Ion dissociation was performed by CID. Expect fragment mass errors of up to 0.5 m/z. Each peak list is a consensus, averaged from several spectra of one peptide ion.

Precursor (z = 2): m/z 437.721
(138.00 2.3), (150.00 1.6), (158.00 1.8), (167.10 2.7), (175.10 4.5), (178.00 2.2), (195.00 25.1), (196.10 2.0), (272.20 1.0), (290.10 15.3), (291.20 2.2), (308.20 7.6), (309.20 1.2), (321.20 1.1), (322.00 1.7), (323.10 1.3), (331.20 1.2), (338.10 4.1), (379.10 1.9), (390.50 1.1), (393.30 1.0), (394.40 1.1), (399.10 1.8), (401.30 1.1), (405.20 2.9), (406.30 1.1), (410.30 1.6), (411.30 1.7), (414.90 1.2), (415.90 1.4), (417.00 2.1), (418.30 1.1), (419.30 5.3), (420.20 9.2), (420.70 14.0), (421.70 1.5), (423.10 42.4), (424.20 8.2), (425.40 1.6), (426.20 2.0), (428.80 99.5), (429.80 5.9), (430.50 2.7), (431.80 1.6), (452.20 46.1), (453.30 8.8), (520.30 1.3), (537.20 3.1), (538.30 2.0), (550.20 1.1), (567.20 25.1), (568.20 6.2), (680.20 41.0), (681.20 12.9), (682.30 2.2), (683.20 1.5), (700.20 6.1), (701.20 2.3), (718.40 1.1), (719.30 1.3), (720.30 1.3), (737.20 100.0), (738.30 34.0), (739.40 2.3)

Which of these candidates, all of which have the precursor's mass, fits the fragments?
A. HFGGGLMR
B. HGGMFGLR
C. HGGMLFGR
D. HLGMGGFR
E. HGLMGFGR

Final answer: E, HGLMGFGR. Matched b and y ions by option: 5 for A, 5 for B, 7 for C, 7 for D and 9 for E.

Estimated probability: 0.99
Assignments: 167.10: a2 | 175.10: y1 | 195.00: b2 | 290.10: b3-H2O | 308.20: b3 | 428.80: precursor-H2O(2+) | 567.20: y5 | 568.20: y5 M+1 | 680.20: y6 | 681.20: y6 M+1 | 700.20: b7 | 701.20: b7 M+1 | 737.20: y7 | 738.30: y7 M+1